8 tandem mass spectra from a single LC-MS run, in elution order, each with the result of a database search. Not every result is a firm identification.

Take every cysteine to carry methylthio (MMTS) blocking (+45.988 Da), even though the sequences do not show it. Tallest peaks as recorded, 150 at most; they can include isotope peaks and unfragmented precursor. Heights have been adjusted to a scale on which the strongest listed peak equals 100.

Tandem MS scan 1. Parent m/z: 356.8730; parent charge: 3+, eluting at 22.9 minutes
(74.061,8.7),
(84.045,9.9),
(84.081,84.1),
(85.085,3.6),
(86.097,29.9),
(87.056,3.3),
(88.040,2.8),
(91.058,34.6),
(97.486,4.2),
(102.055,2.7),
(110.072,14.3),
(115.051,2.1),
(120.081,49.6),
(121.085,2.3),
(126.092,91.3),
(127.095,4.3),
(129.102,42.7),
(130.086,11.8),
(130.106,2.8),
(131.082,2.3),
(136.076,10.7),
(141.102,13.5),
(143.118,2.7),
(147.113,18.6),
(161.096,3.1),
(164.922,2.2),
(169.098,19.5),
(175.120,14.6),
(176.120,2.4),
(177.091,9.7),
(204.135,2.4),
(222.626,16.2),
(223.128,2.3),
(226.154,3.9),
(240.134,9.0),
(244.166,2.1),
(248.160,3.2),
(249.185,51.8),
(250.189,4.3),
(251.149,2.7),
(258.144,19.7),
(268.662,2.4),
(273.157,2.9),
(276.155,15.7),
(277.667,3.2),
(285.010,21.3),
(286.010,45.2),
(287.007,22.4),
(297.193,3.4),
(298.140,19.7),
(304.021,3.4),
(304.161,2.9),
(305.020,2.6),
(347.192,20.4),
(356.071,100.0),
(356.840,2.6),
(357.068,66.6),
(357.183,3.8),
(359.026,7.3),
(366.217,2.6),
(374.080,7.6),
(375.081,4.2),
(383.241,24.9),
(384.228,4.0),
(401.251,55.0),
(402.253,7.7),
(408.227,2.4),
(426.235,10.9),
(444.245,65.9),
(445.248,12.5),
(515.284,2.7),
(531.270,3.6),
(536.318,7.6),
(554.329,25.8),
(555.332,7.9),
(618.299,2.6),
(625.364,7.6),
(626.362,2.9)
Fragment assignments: no assignments
Candidate sequences: no reliable match
Precursor neutral mass: 1067.597 Da

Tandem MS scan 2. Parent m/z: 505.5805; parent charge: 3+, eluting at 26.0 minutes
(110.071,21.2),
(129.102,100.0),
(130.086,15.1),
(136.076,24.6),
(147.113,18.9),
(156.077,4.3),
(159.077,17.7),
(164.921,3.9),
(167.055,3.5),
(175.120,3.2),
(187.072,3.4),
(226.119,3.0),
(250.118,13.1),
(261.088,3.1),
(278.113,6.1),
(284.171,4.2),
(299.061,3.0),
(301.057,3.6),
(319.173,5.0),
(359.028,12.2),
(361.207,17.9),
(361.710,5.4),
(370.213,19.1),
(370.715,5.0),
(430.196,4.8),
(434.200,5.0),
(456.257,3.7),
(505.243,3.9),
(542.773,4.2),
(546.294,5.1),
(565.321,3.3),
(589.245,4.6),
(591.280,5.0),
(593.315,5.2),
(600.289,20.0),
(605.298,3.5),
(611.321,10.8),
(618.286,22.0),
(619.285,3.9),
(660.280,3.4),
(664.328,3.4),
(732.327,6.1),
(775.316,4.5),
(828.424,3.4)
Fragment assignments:
110.071: H immonium
129.102: y1-H2O
130.086: y1-NH3
147.113: y1
159.077: a2
187.072: b2
284.171: y2
361.207: y6-H2O++
361.710: y6-H2O++ M+1
370.213: y6++
370.715: y6++ M+1
430.196: b4
456.257: int(LRGE)
505.243: p+++
542.773: y9++
591.280: y10-H2O++
600.289: y10++
660.280: b6
664.328: y11++
775.316: b7
Candidate sequences: {"DAKDTEDLRGEHK selected as M+1": 0.99}
Molecular formula: C61H100N20O25
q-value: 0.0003
Precursor neutral mass: 1513.720 Da (M+1 peak)
Order not fixed by the main ion series: D1-A2, T5-E6, L8-E11

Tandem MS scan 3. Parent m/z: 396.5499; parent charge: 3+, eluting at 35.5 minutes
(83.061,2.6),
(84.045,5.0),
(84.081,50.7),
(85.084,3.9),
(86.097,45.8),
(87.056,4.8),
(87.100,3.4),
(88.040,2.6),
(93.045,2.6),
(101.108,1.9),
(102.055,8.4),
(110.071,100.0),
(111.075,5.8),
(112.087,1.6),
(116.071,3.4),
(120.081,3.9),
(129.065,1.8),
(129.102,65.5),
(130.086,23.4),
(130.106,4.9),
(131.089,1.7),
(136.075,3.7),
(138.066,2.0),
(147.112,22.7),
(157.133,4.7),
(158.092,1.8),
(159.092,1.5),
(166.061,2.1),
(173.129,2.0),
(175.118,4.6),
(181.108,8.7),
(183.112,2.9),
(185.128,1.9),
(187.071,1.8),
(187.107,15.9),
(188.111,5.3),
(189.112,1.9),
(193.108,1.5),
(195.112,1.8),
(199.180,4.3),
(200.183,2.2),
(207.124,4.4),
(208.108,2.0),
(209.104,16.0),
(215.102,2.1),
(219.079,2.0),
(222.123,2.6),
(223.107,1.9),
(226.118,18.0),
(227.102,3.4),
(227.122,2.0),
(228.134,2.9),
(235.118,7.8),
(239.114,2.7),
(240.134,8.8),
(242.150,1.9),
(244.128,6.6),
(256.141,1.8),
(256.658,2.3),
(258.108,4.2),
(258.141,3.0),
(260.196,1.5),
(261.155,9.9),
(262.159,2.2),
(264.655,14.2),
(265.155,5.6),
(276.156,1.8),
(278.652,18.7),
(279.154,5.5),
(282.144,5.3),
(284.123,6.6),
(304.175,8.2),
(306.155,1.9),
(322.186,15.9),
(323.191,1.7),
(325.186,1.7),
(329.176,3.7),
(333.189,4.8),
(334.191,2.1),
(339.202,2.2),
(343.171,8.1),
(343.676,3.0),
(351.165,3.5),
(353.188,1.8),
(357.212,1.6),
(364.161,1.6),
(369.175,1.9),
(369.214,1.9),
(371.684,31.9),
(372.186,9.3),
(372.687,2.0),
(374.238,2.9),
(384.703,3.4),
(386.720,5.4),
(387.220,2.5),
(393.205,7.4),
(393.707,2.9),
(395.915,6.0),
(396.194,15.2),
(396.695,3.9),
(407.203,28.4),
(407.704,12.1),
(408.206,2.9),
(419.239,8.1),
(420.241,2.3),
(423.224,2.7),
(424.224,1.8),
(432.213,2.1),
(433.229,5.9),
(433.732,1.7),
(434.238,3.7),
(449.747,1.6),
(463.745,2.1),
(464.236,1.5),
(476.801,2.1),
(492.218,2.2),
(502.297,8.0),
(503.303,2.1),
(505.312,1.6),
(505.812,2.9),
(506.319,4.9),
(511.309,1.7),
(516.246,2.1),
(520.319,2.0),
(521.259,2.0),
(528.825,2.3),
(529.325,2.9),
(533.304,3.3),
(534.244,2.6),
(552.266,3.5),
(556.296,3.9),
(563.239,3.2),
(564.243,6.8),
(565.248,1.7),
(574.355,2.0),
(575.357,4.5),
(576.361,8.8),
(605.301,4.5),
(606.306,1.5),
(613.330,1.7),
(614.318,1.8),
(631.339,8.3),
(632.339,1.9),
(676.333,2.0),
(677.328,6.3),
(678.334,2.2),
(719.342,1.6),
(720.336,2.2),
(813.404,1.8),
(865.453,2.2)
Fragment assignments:
84.045: E-H2O immonium
84.081: K-NH3 immonium
85.084: K-NH3 immonium M+1
86.097: L/I immonium
87.056: N immonium
87.100: L/I immonium M+1
101.108: K immonium
102.055: E immonium
110.071: H immonium
111.075: H immonium M+1
129.065: int(GA)
129.102: y1-H2O
130.086: y1-NH3
130.106: y1-H2O M+1
131.089: y1-NH3 M+1
147.112: y1
157.133: int(AI-CO)
181.108: a2
185.128: int(AI)
187.071: int(EG)
207.124: int(PH-CO)
209.104: b2
228.134: int(LN)
235.118: int(PH)
242.150: int(GAL)
244.128: y2-NH3
258.108: int(EGA)
261.155: y2
262.159: y2 M+1
278.652: b5++
279.154: b5++ M+1
304.175: b3-H2O
322.186: b3
323.191: b3 M+1
343.171: b6++
343.676: b6++ M+1
357.212: y3-NH3
364.161: int(PHE)
371.684: b7++
372.186: b7++ M+1
372.687: b7++ M+2
374.238: y3
384.703: y7++
407.203: b8++
407.704: b8++ M+1
408.206: b8++ M+2
419.239: b4
420.241: b4 M+1
433.229: y8++
433.732: y8++ M+1
463.745: b9++
492.218: int(PHEGA)
502.297: y5
503.303: y5 M+1
556.296: b5
605.301: int(PHEGAL)
606.306: int(PHEGAL) M+1
613.330: y6-H2O
614.318: y6-NH3
631.339: y6
632.339: y6 M+1
813.404: b8
865.453: y8
Candidate sequences: {"HAIPHEGALNK selected as M+1": 0.99}
Molecular formula: C52H83N17O15
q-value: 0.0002
Precursor neutral mass: 1186.628 Da (M+1 peak)
Order not fixed by the main ion series: H1-A2

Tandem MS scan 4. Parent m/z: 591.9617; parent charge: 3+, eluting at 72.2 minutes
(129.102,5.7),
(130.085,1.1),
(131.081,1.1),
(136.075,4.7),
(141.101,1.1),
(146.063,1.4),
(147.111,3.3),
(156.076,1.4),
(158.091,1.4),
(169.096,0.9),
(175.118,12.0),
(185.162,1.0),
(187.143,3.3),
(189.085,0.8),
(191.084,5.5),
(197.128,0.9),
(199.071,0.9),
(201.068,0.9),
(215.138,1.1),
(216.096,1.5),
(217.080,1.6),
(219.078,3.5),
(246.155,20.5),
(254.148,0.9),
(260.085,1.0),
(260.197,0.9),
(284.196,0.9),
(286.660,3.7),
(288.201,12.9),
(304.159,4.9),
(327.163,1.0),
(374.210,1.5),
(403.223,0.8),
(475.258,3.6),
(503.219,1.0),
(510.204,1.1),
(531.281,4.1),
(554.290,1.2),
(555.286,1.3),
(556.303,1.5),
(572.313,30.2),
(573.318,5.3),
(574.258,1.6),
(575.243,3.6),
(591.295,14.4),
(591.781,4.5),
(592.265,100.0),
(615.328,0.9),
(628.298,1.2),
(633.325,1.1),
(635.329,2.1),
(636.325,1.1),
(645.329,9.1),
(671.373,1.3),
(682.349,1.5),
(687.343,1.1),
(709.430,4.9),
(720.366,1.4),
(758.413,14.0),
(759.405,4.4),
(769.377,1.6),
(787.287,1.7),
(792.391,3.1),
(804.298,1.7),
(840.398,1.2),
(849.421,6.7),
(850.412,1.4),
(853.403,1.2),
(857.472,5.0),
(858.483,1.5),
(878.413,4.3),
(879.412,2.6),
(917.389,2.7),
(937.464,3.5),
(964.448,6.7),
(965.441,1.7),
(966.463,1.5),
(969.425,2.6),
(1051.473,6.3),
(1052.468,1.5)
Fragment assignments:
131.081: a2
158.091: y1-NH3
175.118: y1
197.128: int(VP)
216.096: int(GAS)
246.155: y2
260.085: int(SN(deam)G)
286.660: y6++
327.163: int(PTGA)
374.210: y4
475.258: y5
554.290: y6-H2O
555.286: y6-NH3
572.313: y6
573.318: y6 M+1
671.373: y7
758.413: y8
787.287: b9-NH3
804.298: b9
857.472: y9
917.389: b10
Candidate sequences: {"ASN(deam)GASNSNIVSVPTGAAR": 0.55, "ASNGASN(deam)SNIVSVPTGAAR": 0.25, "ASNGASNSN(deam)IVSVPTGAAR": 0.15}
Precursor neutral mass: 1772.863 Da

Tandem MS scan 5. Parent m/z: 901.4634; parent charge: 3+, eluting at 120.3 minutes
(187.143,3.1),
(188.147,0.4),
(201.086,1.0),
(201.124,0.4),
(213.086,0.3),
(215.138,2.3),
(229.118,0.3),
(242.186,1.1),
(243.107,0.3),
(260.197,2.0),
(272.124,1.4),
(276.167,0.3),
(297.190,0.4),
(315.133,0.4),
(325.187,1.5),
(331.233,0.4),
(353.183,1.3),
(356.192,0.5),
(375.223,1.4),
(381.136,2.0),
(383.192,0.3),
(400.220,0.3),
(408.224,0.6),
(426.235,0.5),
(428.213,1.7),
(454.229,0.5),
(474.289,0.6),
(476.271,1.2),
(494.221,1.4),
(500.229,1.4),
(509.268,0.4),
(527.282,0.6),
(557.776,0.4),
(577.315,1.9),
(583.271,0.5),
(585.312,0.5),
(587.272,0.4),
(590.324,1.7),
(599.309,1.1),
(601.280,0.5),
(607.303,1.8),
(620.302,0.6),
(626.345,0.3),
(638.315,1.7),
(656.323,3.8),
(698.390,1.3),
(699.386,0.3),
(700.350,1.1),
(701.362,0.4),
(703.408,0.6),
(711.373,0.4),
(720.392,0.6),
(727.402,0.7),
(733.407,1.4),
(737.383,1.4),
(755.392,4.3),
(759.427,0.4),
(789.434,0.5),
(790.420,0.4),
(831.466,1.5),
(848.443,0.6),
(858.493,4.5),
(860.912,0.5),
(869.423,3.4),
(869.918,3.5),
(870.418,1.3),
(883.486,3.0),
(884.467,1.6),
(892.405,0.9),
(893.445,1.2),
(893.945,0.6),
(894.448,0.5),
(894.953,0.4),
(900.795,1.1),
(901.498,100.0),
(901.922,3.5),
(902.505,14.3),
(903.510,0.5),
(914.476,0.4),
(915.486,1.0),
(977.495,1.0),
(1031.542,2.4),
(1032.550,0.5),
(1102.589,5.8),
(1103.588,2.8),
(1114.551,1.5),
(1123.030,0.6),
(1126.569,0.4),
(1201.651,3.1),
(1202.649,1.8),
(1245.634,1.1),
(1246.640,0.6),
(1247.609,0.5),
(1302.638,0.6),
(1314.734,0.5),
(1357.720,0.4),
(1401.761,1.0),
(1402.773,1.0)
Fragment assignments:
187.143: a2
188.147: a2 M+1
215.138: b2
242.186: y2-H2O
260.197: y2
331.233: y3
557.776: y10-NH3++
599.309: b11++
789.434: y7
893.445: y16++
893.945: y16++ M+1
894.448: y16++ M+2
894.953: y16++ M+3
914.476: b8
915.486: b8 M+1
1114.551: y10-NH3
1126.569: b10
1245.634: y11
1246.640: y11 M+1
Candidate sequences: {"TIIKDLDDPDAEKNDNLSLEEALK selected as M+3": 0.75}
Precursor neutral mass: 2701.368 Da (M+3 peak)

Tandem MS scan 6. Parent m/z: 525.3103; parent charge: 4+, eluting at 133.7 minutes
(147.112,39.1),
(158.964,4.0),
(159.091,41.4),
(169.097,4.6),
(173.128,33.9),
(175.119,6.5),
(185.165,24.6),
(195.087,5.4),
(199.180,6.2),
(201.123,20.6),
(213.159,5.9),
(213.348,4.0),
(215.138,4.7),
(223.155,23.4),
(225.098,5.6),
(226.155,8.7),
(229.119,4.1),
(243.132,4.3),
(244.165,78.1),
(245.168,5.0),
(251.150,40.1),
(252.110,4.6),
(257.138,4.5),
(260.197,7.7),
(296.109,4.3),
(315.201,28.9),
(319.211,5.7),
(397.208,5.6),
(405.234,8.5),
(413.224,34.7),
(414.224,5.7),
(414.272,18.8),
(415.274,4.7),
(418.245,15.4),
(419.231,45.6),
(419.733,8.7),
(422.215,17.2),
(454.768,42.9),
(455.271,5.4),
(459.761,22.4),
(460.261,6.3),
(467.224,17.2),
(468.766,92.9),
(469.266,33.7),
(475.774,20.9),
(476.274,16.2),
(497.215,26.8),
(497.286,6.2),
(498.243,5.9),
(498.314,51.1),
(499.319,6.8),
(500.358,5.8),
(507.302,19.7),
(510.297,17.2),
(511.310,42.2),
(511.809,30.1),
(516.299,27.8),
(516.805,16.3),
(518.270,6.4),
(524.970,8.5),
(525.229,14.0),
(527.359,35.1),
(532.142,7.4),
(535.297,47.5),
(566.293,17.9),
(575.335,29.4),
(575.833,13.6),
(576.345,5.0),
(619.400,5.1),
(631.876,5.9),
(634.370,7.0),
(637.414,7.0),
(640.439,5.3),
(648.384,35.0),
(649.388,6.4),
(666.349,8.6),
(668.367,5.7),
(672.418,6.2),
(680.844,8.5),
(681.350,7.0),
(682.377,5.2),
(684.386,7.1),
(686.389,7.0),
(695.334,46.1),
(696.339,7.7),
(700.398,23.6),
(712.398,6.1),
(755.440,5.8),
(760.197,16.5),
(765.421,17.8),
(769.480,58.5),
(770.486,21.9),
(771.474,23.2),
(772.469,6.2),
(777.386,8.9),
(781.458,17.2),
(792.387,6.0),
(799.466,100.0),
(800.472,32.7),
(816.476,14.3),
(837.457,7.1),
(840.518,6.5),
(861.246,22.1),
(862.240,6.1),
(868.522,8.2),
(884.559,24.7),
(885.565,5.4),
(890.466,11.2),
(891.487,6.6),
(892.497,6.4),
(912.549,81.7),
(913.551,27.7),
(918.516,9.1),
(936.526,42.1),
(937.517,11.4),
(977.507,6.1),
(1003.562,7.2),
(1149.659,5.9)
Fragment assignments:
147.112: y1
260.197: y2
422.215: b4
497.286: y9++
507.302: a5
518.270: b5-NH3
535.297: b5
575.335: y11++
575.833: y11++ M+1
631.876: y12++
648.384: b6
649.388: b6 M+1
672.418: y6
769.480: y7
770.486: y7 M+1
781.458: y15++
816.476: b8-H2O
1149.659: y11
Candidate sequences: {"INHGLLVSIGVSHPGLELIK selected as M+2": 0.99}
Molecular formula: C96H162N26O26
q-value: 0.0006
Precursor neutral mass: 2097.212 Da (M+2 peak)
Order not fixed by the main ion series: I1-G4, V7-S8, G10-V11, S12-H13, G15-L18

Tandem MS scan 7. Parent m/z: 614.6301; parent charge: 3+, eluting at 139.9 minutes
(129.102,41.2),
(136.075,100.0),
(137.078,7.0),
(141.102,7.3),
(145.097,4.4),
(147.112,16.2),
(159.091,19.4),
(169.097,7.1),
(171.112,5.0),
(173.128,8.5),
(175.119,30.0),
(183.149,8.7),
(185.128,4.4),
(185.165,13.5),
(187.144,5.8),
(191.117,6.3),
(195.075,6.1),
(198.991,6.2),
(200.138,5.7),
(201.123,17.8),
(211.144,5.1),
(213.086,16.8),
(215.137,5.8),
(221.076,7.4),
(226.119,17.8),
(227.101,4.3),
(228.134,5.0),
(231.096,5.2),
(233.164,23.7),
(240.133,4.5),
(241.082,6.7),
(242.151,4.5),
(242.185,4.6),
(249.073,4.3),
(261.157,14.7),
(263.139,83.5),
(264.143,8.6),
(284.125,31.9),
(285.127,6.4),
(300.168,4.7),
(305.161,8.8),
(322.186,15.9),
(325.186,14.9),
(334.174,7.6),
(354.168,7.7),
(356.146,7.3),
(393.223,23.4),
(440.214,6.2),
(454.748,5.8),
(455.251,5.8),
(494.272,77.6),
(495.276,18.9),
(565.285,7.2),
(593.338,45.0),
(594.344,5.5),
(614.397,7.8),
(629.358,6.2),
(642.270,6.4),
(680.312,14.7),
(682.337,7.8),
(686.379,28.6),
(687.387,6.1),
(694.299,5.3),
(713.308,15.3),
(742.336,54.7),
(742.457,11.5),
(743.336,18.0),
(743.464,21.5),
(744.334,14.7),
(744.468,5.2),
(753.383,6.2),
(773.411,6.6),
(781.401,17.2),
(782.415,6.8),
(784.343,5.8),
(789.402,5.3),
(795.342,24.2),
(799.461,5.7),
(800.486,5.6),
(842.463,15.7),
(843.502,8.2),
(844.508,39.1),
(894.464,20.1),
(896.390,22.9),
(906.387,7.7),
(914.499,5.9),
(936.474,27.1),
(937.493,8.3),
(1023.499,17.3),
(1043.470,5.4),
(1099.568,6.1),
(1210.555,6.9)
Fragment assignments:
136.075: Y immonium
137.078: Y immonium M+1
175.119: y1
305.161: y2-NH3
322.186: y2
393.223: y3
494.272: y4
495.276: y4 M+1
593.338: y5
594.344: y5 M+1
742.336: y6
743.336: y6 M+1
744.334: y6 M+2
936.474: b8
Candidate sequences: {"YPIKETGFYCVTAFR selected as M+1": 0.99}
Molecular formula: C86H125N19O22S2
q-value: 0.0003
Precursor neutral mass: 1840.868 Da (M+1 peak)
Order not fixed by the main ion series: Y1-F8

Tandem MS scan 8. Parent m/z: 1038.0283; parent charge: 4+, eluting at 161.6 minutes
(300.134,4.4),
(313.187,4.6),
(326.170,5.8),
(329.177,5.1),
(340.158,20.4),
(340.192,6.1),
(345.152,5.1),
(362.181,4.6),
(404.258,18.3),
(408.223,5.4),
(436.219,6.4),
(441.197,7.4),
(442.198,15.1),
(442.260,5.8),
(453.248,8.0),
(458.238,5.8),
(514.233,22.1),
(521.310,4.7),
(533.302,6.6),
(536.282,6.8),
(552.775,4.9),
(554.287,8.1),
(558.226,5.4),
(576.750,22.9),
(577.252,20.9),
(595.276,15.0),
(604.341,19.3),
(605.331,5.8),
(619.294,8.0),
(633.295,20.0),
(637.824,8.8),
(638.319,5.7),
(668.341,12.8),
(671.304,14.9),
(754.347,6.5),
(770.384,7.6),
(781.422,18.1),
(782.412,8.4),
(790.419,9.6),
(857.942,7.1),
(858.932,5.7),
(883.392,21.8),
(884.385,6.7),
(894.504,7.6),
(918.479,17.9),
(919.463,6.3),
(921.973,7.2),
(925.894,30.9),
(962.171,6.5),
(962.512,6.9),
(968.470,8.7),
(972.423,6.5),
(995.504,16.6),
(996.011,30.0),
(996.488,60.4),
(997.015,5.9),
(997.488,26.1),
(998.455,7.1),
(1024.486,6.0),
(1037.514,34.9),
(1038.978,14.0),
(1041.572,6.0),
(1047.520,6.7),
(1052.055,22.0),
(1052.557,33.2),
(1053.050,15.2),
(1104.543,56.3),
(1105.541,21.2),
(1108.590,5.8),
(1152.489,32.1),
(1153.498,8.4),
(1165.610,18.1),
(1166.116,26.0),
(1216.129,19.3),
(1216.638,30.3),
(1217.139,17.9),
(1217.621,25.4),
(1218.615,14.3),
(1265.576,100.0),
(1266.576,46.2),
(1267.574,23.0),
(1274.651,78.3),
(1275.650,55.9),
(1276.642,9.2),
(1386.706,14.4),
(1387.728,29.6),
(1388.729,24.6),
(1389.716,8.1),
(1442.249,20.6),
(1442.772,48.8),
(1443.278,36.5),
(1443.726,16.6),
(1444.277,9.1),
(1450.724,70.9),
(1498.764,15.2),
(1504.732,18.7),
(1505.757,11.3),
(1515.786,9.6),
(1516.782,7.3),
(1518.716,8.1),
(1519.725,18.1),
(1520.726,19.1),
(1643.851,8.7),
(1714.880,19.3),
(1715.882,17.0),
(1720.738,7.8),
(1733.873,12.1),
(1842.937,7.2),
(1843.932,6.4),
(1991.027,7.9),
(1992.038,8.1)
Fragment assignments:
326.170: int(PEV)
340.158: int(PGGQ)
404.258: y3
441.197: int(DPEV)
533.302: y4
552.775: y9++
558.226: int(YQHE)
576.750: b10++
577.252: b10++ M+1
595.276: b6
604.341: y5
633.295: b11++
637.824: y11++
754.347: int(PEVYQH)
790.419: y6
857.942: y15++
918.479: y7
921.973: y16++
995.504: y17++
996.011: y17++ M+1
1047.520: y8
1052.055: y18++
1052.557: y18++ M+1
1053.050: y18++ M+2
1104.543: y9
1105.541: y9 M+1
1108.590: y19++
1152.489: b10
1153.498: b10 M+1
1165.610: y20++
1166.116: y20++ M+1
1216.129: y21++
1216.638: y21++ M+1
1217.139: y21++ M+2
1217.621: y10
1218.615: y10 M+1
1265.576: b11
1266.576: b11 M+1
1267.574: b11 M+2
1274.651: y11
1275.650: y11 M+1
1387.728: y12
1388.729: y12 M+1
1442.249: y26++
1498.764: y13-NH3
1515.786: y13
1516.782: y13 M+1
1643.851: y14
1714.880: y15
1715.882: y15 M+1
1842.937: y16
1843.932: y16 M+1
Candidate sequences: {"GPDPEVYQHEIPGGQLTNLLFQAQQLGLGEQWAETKR selected as M+1": 0.99}
Molecular formula: C185H283N51O58
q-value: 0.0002
Precursor neutral mass: 4148.084 Da (M+1 peak)
Order not fixed by the main ion series: G1-V6, Y7-E10, P12-L16, T35-R37

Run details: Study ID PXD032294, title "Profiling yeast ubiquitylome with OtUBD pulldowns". The sample comes from Saccharomyces cerevisiae. Sample conditions: material: whole cell lysate, affinity pulldown eluate; medium: YPD; time: mid-exponential phase. Protease for the digest: trypsin. Instrument | Q Exactive.